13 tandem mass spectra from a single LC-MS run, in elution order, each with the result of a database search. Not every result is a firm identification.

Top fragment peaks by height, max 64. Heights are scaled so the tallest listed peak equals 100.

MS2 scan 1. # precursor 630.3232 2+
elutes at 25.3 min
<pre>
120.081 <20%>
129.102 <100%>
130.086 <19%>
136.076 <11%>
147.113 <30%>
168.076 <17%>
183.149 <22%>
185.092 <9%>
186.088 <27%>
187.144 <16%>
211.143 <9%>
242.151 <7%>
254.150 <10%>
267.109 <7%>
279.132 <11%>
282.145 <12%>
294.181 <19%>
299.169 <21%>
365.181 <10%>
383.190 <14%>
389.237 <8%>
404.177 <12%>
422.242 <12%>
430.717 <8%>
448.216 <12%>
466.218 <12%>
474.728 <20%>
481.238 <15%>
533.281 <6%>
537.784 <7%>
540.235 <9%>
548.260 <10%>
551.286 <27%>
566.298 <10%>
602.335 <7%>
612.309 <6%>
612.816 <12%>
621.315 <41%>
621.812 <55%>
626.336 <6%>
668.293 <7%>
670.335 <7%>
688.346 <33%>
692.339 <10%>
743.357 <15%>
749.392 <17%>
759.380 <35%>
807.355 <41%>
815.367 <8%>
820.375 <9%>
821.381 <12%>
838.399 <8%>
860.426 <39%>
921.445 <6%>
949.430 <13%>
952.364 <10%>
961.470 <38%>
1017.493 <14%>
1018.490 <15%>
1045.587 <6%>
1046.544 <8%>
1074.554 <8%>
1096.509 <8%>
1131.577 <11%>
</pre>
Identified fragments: 129.102 y1-H2O, 621.812 precursor-NH3 2+, 621.315 precursor-H2O 2+, 860.426 y7, 961.470 y8, 759.380 y6, 688.346 y5, 147.113 y1, 186.088 b2, 551.286 y4, 299.169 b3, 474.728 b9-H2O 2+, 120.081 imm. F, 130.086 y1-NH3, 294.181 y2, 168.076 b2-H2O, 481.238 y8 2+, 383.190 b4-NH3, 949.430 b9-NH3, 422.242 y3, 282.145 b3-NH3, 821.381 b8-NH3, 1131.577 y10, 548.260 b10-H2O 2+, 566.298 y10 2+, 692.339 b7-NH3, 838.399 b8, 430.717 y7 2+, 1074.554 y9, 1096.509 b10-NH3, 537.784 y9 2+, 267.109 int. HE, 670.335 y5-H2O, 533.281 y4-H2O
Proposed peptide: QGLTTAHEQFK 0.99
Modifications: none
Formula: C55H86N16O18
Matched intensity: 67%
Bond coverage: 10 of 10
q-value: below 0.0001
Observed mass: 1258.632 Da
Order taken from the database: none

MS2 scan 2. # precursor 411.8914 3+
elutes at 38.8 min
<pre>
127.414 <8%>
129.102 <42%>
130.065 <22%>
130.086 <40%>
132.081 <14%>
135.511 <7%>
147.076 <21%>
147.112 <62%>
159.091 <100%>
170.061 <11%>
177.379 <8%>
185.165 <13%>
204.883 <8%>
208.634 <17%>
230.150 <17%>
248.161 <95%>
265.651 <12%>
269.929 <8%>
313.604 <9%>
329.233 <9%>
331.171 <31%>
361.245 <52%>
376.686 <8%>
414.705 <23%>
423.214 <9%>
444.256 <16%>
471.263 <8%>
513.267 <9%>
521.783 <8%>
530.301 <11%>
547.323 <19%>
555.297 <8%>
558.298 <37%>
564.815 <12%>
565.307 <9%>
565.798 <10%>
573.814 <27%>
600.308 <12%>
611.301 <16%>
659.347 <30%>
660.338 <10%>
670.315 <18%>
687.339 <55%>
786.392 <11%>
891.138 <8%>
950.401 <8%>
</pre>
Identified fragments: 159.091 imm. W, 248.161 y2, 147.112 y1, 687.339 b6, 361.245 y3, 129.102 y1-H2O, 130.086 y1-NH3, 558.298 b5, 331.171 b3, 659.347 y5-NH3, 573.814 y9 2+, 147.076 a2, 547.323 y4, 670.315 b6-NH3, 230.150 y2-H2O, 444.256 b4, 564.815 y9-H2O 2+, 265.651 y4-NH3 2+, 530.301 y8 2+, 565.307 y9-NH3 2+, 471.263 int. SRIN, 521.783 y8-NH3 2+
Proposed peptide: SSRINEWLTK 0.99
Modifications: none
Formula: C54H88N16O17
Matched intensity: 73%
Bond coverage: 9 of 9
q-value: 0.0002
Observed mass: 1232.652 Da
Order taken from the database: none

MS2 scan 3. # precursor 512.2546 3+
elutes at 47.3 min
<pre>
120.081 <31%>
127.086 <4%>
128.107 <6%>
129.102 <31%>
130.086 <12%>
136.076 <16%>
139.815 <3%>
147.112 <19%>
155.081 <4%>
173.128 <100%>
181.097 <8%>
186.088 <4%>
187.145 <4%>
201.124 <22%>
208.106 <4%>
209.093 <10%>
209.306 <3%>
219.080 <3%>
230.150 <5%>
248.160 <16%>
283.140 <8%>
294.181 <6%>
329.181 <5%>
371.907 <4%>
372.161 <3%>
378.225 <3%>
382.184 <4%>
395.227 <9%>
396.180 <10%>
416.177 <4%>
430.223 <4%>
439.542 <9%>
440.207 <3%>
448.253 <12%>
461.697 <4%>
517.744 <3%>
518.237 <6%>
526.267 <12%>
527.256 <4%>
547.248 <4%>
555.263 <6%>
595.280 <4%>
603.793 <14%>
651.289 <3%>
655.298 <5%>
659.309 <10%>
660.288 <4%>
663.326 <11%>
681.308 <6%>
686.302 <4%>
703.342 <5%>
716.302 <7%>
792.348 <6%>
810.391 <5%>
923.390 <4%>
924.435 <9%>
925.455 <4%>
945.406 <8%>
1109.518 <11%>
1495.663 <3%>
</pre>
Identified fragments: 173.128 a2, 120.081 imm. F, 129.102 y1-H2O, 201.124 b2, 147.112 y1, 248.160 y2, 603.793 y10 2+, 526.267 y4, 130.086 y1-NH3, 1109.518 y9, 663.326 y5, 659.309 y11-NH3 2+, 395.227 y3, 924.435 y7, 283.140 int. QPG, 555.263 y9 2+, 518.237 y8-NH3 2+, 681.308 int. PGQNFH, 329.181 b3, 810.391 y6, 230.150 y2-H2O, 186.088 int. GQ, 155.081 int. PG, 416.177 int. FHM, 127.086 int. PG-CO, 595.280 y10-NH3 2+, 517.744 y8-H2O 2+
Proposed peptide: TVQPGQNFHMFTK 0.99
Modifications: none
Formula: C69H103N19O19S
Matched intensity: 68%
Bond coverage: 10 of 12
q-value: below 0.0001
Observed mass: 1533.742 Da
Order taken from the database: T1-V2, G5-Q6

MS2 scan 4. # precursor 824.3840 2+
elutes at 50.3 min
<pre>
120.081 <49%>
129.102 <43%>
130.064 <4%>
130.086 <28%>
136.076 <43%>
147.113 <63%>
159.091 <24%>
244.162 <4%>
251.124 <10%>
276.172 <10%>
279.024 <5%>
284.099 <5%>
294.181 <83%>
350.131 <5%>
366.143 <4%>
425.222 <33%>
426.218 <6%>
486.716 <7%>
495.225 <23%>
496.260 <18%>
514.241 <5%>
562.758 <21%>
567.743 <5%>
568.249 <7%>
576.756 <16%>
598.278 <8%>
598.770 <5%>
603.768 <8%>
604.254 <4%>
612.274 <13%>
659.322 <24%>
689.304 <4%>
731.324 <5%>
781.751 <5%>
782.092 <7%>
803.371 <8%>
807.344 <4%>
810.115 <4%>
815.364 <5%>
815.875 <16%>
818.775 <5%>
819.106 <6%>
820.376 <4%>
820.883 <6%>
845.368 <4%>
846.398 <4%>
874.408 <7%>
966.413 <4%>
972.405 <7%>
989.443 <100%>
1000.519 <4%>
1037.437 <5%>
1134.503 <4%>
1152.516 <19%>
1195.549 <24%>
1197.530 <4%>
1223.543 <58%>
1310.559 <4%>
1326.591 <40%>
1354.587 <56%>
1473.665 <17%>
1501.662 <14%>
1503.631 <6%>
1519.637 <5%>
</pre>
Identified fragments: 989.443 b9, 294.181 y2, 147.113 y1, 1223.543 b11, 1354.587 b12, 120.081 imm. F, 129.102 y1-H2O, 136.076 imm. Y, 1326.591 a12, 425.222 y3, 130.086 y1-NH3, 659.322 y5, 1195.549 a11, 159.091 imm. W, 495.225 b9 2+, 1152.516 b10, 496.260 y4, 1473.665 a13, 576.756 b10 2+, 815.875 precursor-NH3 2+, 1501.662 b13, 612.274 b11 2+, 276.172 y2-H2O, 603.768 b11-NH3 2+, 803.371 b7, 598.278 b5-NH3, 568.249 b10-NH3 2+, 486.716 b9-NH3 2+, 874.408 b8, 972.405 b9-NH3, 284.099 b2-NH3, 1134.503 y10
Proposed peptide: WNGRTSTADYAMFK 0.99
Modifications: none
Formula: C73H106N20O22S
Matched intensity: 83%
Bond coverage: 8 of 13
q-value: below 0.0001
Observed mass: 1646.753 Da
Order taken from the database: W1-R4, T5-T7

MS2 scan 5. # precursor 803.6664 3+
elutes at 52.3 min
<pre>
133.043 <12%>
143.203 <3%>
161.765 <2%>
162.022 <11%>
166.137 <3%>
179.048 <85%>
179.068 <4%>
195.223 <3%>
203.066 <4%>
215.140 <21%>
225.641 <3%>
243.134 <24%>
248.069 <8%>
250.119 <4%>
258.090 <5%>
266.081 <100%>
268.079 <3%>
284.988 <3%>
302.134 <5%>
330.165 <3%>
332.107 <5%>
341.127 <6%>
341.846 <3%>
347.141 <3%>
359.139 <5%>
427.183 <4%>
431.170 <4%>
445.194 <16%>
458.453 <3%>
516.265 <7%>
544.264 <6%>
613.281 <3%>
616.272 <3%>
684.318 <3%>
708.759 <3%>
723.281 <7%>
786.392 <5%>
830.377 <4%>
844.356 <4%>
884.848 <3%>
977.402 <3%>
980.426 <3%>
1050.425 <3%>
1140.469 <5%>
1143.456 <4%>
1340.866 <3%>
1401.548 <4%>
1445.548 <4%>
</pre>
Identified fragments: 266.081 y2, 179.048 y1, 243.134 b2, 215.140 a2, 445.194 b4, 133.043 imm. C(cam), 248.069 y2-H2O, 723.281 y6, 516.265 a5, 544.264 b5, 341.127 int. TPC[+57.0215]-H2O, 302.134 int. SDV, 258.090 int. PC[+57.0215], 1140.469 y9, 359.139 int. TPC[+57.0215], 332.107 int. ESD, 830.377 b8, 427.183 b4-H2O, 203.066 int. SD, 330.165 b3, 613.281 b6-H2O, 347.141 y3-H2O, 980.426 y8, 684.318 b7-H2O
Proposed peptide: LESDVSAQM[+15.9949]EYC[+57.0215]RTPC[+57.0215]TVSC[+57.0215] 0.99
Modifications: oxidation on M9, carbamidomethylation on C12, carbamidomethylation on C16 and carbamidomethylation on C20
Formula: C95H153N27O38S4
Matched intensity: 80%
Bond coverage: 10 of 19
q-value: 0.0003
Observed mass: 2407.977 Da
Order taken from the database: L1-E2, S6-Q8, M9-Y11, R13-T14, P15-V18

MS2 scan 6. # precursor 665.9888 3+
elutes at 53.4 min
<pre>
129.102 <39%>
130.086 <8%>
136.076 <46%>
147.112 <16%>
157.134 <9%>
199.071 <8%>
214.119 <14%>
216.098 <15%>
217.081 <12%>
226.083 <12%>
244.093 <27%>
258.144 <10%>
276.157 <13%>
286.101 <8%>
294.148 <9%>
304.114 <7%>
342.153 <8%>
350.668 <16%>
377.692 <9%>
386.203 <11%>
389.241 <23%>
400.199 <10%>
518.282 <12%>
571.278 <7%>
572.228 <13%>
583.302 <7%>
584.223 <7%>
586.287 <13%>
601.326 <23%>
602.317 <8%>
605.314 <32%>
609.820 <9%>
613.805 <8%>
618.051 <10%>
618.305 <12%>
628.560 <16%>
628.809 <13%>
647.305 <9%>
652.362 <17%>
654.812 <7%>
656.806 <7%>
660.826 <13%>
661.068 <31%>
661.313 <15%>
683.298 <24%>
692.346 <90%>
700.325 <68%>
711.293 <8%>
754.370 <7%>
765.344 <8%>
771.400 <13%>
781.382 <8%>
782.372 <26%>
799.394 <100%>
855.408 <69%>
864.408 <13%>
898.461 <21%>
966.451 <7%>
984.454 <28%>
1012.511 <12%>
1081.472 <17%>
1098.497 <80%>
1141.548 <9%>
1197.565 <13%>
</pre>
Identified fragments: 799.394 b7, 692.346 y6, 1098.497 y9, 855.408 y7, 700.325 b6, 136.076 imm. Y, 129.102 y1-H2O, 605.314 y5, 984.454 y8, 244.093 int. NE, 782.372 b7-NH3, 683.298 b6-NH3, 389.241 y3, 898.461 b8, 1081.472 y9-NH3, 350.668 b6 2+, 147.112 y1, 216.098 int. NE-CO, 214.119 int. NV, 771.400 a7, 276.157 y2, 1197.565 y10, 586.287 b5, 518.282 y4, 1012.511 b9, 217.081 int. SE, 226.083 int. NE-H2O, 258.144 y2-H2O, 400.199 b7 2+, 1141.548 b10, 130.086 y1-NH3, 286.101 int. SSE-H2O, 781.382 b7-H2O, 342.153 b6-NH3 2+, 199.071 int. SE-H2O, 304.114 int. SSE, 966.451 y8-H2O, 571.278 b10 2+
Proposed peptide: VKDNENVVNEYSSELEK 0.99
Modifications: none
Formula: C84H134N22O34
Matched intensity: 76%
Bond coverage: 12 of 16
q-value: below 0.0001
Observed mass: 1994.945 Da
Order taken from the database: V1-E5

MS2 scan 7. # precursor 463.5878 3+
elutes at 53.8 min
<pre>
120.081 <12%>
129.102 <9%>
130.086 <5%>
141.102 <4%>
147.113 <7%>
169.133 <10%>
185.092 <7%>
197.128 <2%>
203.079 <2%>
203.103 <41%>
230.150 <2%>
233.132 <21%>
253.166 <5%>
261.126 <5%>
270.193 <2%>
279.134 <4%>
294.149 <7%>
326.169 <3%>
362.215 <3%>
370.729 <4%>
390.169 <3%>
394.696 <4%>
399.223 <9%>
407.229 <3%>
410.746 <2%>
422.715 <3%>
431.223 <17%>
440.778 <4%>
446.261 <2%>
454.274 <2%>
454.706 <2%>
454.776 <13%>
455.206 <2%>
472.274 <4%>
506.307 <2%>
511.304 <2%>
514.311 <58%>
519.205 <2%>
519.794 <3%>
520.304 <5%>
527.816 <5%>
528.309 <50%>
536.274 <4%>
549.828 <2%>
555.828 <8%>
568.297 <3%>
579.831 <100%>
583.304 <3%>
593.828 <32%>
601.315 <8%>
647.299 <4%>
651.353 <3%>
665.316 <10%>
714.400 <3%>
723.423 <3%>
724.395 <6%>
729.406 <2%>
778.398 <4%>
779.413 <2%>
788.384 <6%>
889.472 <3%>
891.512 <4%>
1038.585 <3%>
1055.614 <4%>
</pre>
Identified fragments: 528.309 b9 2+, 203.103 y2, 593.828 b10 2+, 454.776 b8 2+, 120.081 imm. F, 185.092 y2-H2O, 788.384 y7-NH3, 253.166 b2-NH3, 1055.614 b9, 370.729 b6 2+, 891.512 b8-NH3, 394.696 y7-NH3 2+, 362.215 b6-NH3 2+, 723.423 b6-NH3, 1038.585 b9-NH3, 519.794 b9-NH3 2+, 270.193 b2, 410.746 b7-NH3 2+, 446.261 b8-NH3 2+
Proposed peptide: LRISNRPAFMPS 0.45; else LRLSNRPAFMPS 0.45
I/L variants: identical fragment masses.
Observed mass: 1387.742 Da

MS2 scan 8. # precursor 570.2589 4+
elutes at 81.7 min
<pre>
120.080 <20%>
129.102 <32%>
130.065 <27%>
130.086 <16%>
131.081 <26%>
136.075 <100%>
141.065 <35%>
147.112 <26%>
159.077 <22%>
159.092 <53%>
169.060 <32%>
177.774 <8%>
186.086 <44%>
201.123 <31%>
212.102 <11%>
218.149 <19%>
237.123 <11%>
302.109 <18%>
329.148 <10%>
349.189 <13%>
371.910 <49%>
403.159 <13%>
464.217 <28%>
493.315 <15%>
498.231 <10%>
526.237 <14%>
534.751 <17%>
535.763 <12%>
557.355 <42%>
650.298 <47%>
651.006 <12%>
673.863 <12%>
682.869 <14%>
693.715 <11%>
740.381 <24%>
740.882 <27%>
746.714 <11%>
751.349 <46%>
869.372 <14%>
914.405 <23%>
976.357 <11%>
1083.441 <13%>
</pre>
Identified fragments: 136.075 imm. Y, 159.092 imm. W, 650.298 y5, 751.349 y6, 186.086 b2, 169.060 b2-NH3, 129.102 y1-H2O, 201.123 y2-NH3, 464.217 y4, 147.112 y1, 914.405 y7, 218.149 y2, 130.086 y1-NH3, 403.159 int. TWD, 349.189 y3, 212.102 int. NP
Proposed peptide: ANPNGRYYWGGQYTWDMAK 0.90
Modifications: none
Formula: C104H140N28O29S
Matched intensity: 52%
Bond coverage: 8 of 18
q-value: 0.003
Observed mass: 2277.006 Da
Order taken from the database: A1-N2, P3-Q12

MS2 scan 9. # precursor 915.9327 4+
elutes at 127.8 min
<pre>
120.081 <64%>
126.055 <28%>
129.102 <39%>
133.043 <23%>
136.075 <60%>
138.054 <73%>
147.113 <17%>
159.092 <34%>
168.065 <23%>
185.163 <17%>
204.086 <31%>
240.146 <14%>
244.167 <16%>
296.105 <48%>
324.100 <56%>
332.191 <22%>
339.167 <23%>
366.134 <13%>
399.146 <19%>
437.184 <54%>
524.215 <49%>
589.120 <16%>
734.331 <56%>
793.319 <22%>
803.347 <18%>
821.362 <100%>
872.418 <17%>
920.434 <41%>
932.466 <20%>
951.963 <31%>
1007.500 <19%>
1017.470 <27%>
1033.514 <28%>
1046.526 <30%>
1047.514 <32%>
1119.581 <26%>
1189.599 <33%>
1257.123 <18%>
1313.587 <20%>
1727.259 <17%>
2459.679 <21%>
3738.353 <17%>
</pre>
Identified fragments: 821.362 y8, 120.081 imm. F, 136.075 imm. Y, 324.100 b2, 734.331 y7, 437.184 b3, 524.215 b4, 296.105 a2, 920.434 y9, 129.102 y1-H2O, 1033.514 y10, 1119.581 y20 2+, 133.043 a1, 793.319 b7, 332.191 y3, 803.347 y8-H2O, 147.113 y1
Proposed peptide: C[+57.0215]YLSPGDEQVNC[+57.0215]FNINYLRNVALVSGDTENAK 0.90
Modifications: carbamidomethylation on C1 and carbamidomethylation on C12
Formula: C156H242N44O54S2
Matched intensity: 54%
Bond coverage: 11 of 31
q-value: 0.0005
Observed mass: 3659.702 Da
Order taken from the database: C1-Y2, P5-D7, E8-C12, F13-A22, G26-E29, N30-A31

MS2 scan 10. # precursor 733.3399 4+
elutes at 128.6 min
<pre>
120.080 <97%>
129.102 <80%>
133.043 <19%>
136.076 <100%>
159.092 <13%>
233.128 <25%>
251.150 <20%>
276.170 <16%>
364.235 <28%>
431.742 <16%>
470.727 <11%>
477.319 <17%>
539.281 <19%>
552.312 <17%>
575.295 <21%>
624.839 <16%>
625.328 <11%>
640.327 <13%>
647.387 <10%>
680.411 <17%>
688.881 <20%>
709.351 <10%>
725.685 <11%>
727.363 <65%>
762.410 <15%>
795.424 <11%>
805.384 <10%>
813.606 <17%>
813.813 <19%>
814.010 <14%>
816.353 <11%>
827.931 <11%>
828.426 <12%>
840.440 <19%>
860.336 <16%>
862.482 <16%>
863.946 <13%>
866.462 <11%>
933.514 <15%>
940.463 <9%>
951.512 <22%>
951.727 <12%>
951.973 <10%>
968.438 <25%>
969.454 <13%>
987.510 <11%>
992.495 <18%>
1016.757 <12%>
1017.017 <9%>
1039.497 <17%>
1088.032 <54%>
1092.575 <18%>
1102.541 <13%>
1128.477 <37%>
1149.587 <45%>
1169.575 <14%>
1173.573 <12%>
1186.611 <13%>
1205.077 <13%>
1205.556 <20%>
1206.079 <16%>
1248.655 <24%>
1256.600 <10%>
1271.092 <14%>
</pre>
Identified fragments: 136.076 imm. Y, 120.080 imm. F, 129.102 y1-H2O, 727.363 y6, 1128.477 b9, 968.438 b8, 539.281 y4, 840.440 y7, 133.043 imm. C(cam), 640.327 y5, 1102.541 y9, 1173.573 y10, 987.510 y8, 805.384 b7, 709.351 y6-H2O
Proposed peptide: LDERFGSYC[+57.0215]PTTC[+57.0215]GIADFLSTYQTK 0.90
Modifications: carbamidomethylation on C9 and carbamidomethylation on C13
Formula: C128H192N32O43S2
Matched intensity: 39%
Bond coverage: 10 of 24
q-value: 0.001
Observed mass: 2929.330 Da
Order taken from the database: L1-S7, P10-I15, Y22-K25

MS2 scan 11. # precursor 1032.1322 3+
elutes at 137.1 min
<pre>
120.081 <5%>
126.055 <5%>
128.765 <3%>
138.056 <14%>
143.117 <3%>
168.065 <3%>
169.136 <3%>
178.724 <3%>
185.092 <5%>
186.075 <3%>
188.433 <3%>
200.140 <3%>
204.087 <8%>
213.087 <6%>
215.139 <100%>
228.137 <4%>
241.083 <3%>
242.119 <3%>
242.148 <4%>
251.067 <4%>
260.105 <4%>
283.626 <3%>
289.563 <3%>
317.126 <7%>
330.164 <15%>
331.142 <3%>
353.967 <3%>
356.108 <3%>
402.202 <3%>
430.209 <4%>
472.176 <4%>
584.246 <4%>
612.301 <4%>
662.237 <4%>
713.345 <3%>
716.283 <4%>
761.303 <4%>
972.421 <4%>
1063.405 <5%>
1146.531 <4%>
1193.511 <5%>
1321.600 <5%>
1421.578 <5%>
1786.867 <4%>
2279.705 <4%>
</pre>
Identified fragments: 215.139 y2, 330.164 y3, 317.126 b3, 213.087 int. DP, 120.081 imm. F, 185.092 int. DP-CO, 1193.511 b11, 242.148 int. IQ, 260.105 b2, 430.209 b4, 472.176 int. QNND, 761.303 b7, 331.142 int. C[+57.0215]GL
Proposed peptide: VC[+57.0215]GLC[+57.0215]GNFDGIQNNDLTSSNLQVEEDPV 0.90
Modifications: carbamidomethylation on C2 and carbamidomethylation on C5
Formula: C127H200N36O50S2
Matched intensity: 56%
Bond coverage: 7 of 27
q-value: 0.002
Observed mass: 3093.375 Da
Order taken from the database: V1-C2, C5-N7, F8-I11, Q12-E25, P27-V28

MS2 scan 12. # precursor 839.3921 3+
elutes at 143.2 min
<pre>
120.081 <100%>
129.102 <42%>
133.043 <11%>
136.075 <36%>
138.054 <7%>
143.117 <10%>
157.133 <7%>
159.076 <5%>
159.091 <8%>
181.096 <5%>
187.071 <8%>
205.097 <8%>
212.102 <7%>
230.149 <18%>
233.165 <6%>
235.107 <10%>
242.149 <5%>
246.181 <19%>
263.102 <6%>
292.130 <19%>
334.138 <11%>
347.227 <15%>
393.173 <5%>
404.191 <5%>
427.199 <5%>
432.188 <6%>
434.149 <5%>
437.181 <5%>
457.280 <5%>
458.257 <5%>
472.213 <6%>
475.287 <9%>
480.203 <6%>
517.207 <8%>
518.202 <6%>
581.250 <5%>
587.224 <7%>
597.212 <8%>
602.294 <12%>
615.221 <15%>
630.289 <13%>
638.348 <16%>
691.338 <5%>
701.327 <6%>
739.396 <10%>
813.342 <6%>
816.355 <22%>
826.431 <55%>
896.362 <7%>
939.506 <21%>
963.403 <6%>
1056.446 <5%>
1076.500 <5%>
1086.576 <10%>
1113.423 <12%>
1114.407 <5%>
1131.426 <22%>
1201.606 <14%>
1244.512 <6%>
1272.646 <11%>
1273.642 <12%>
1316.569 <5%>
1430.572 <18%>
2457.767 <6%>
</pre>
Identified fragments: 120.081 imm. F, 826.431 y7, 136.075 imm. Y, 1131.426 b10, 939.506 y8, 292.130 b3, 246.181 y2, 1430.572 b13, 230.149 int. TK, 638.348 y5, 615.221 b5, 347.227 y3, 1201.606 y10, 630.289 int. PTTC[+57.0215]GI, 1273.642 y11 iso1, 1113.423 b10-H2O, 1272.646 y11, 334.138 int. ADF, 133.043 imm. C(cam), 739.396 y6, 235.107 int. DF-CO, 1086.576 y9, 475.287 y4, 517.207 int. PTTC[+57.0215]G, 597.212 b5-H2O, 187.071 int. AD, 205.097 b2, 896.362 b8-H2O, 587.224 a5, 263.102 int. DF, 432.188 int. TC[+57.0215]GI, 1244.512 b11, 458.257 y4-NH3, 393.173 int. TYQ, 457.280 y4-H2O, 159.076 int. AD-CO, 437.181 b4-H2O, 242.149 int. GIA
Proposed peptide: FGSYC[+57.0215]PTTC[+57.0215]GIADFLSTYQTKV 0.99
Modifications: carbamidomethylation on C5 and carbamidomethylation on C9
Formula: C112H166N26O36S2
Matched intensity: 73%
Bond coverage: 14 of 21
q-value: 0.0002
Observed mass: 2515.154 Da
Order taken from the database: F1-G2, Y4-C5, P6-G10, K21-V22

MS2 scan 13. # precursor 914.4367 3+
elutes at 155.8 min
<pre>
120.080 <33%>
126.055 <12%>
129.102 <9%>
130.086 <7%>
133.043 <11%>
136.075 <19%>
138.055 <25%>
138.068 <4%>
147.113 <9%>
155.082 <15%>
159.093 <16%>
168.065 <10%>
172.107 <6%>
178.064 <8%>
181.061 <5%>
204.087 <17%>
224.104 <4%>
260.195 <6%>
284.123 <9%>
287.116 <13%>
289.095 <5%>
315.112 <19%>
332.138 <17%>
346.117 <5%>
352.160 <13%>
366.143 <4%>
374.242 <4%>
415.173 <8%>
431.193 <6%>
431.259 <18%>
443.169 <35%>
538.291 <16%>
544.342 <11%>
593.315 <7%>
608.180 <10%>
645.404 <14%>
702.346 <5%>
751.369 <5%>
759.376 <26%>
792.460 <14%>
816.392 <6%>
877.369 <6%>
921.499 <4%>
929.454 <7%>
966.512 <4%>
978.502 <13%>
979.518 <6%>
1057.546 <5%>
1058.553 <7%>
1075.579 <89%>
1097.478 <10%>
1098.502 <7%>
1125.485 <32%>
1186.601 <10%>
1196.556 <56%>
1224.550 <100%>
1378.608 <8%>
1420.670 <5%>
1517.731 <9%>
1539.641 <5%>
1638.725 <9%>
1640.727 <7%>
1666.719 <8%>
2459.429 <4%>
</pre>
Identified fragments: 1224.550 b9, 1075.579 y10, 1196.556 a9, 443.169 int. PGC[+57.0215]Q, 120.080 imm. F, 1125.485 b8, 759.376 y14 2+, 136.075 imm. Y, 315.112 int. PGC[+57.0215], 431.259 y4, 538.291 y10 2+, 159.093 imm. W, 155.082 int. PG, 792.460 y7, 645.404 y6, 133.043 imm. C(cam), 544.342 y5, 1097.478 a8, 608.180 b4, 1186.601 y11-NH3, 147.113 y1, 129.102 y1-H2O, 1517.731 y14, 284.123 int. PGE, 1638.725 a13, 1666.719 b13, 1378.608 b11, 130.086 y1-NH3, 1058.553 y10-NH3, 593.315 y11-H2O 2+, 260.195 y2, 431.193 int. PGEF, 877.369 b6, 702.346 y13-NH3 2+, 1420.670 y13, 346.117 int. GC[+57.0215]Q, 289.095 int. C[+57.0215]Q, 921.499 y8, 374.242 y3
Proposed peptide: C[+39.9949]DYWIRTFVPGC[+57.0215]QPGEFTLGNIK 0.70; else none of these 0.30
Observed mass: 2740.288 Da

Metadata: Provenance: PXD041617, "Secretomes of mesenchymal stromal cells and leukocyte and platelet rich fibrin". Organism of origin: Homo sapiens. Experimental condition: material: L-PRF conditioned medium; extract: conditioned medium, 3 kDa ultrafiltration. Digestion: trypsin. MS instrument: LTQ Orbitrap Elite | fragmentation: HCD.